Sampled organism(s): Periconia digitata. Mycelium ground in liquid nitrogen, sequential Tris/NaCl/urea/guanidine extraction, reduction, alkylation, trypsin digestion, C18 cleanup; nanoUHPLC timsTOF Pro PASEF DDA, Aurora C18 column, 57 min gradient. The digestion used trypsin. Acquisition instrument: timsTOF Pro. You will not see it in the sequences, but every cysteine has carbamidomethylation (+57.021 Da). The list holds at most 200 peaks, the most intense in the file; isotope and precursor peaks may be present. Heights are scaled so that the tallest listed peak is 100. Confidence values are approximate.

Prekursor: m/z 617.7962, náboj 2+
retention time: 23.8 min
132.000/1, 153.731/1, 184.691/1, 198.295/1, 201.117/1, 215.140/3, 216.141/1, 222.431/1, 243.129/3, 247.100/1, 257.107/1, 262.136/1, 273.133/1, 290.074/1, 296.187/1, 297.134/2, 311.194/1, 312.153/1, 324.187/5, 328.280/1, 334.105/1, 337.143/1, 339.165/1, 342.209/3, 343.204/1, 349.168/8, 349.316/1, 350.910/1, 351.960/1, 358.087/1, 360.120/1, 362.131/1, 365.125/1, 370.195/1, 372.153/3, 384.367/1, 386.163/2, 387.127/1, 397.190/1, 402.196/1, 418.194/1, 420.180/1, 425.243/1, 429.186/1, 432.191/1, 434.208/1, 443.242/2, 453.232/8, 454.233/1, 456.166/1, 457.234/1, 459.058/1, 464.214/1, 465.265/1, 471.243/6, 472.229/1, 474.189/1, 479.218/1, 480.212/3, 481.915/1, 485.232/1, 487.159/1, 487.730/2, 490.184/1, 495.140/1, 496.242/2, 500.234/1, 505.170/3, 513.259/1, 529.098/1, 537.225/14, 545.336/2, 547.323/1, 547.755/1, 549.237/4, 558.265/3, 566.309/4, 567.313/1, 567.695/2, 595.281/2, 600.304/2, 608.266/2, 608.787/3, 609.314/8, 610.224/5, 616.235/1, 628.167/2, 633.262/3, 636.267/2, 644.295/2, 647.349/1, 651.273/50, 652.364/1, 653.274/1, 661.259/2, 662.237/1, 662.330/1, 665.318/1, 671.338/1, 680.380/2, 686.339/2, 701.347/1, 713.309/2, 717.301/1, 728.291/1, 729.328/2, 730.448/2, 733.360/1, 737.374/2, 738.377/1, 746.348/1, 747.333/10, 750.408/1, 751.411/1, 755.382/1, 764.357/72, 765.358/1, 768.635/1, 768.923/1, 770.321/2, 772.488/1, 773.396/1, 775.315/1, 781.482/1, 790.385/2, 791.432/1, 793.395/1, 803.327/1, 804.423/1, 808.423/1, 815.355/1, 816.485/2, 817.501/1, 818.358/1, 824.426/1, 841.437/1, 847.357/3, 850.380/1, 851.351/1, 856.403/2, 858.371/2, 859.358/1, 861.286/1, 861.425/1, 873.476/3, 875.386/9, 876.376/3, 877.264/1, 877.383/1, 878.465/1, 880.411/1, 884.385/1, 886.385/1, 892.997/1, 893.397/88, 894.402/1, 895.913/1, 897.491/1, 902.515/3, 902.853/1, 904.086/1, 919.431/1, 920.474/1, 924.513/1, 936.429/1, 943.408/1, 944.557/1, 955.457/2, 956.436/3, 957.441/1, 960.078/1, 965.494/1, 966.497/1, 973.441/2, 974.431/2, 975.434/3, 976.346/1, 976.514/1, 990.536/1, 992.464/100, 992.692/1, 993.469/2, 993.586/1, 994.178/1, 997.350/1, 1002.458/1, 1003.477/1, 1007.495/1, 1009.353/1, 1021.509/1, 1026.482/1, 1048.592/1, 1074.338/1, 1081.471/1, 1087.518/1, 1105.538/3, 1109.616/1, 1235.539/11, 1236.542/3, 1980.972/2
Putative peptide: EIVELNGMSDK
Conf.: 99%
Mods: none; Elemental formula: C51H87N13O20S; Monoisotopic mass: 1233.5911 Da; Precursor error: -10.7 ppm; Intensity explained: 69%; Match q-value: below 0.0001; Protein's organism: Periconia digitata; Observed mass: 1233.578 Da
Marked peaks: 992.464 y9, 893.397 y8, 764.357 y7, 651.273 y6, 537.225 y5, 747.333 y7-NH3, 875.386 y8-H2O, 349.168 y3, 453.232 b4-H2O, 471.243 b4, 324.187 b3-H2O, 566.309 b5-H2O, 480.212 y4, 956.436 b9-NH3, 608.787 precursor-H2O^2+, 975.434 y9-NH3, 876.376 y8-NH3, 633.262 y6-H2O, 215.140 a2, 243.129 b2, 1105.538 y10, 993.469 y9 isotope, 955.457 b9-H2O, 487.730 y9-H2O^2+, 737.374 b7-H2O, 973.441 b9, 765.358 y7 isotope, 746.348 y7-H2O, 567.313 b5-H2O isotope, 738.377 b7-H2O isotope, 957.441 b9-NH3 isotope, 894.402 y8 isotope, 262.136 y2, 1087.518 y10-H2O, 755.382 b7, 454.233 b4-H2O isotope, 334.105 int. MSD, 216.141 a2 isotope, 877.383 y8-NH3 isotope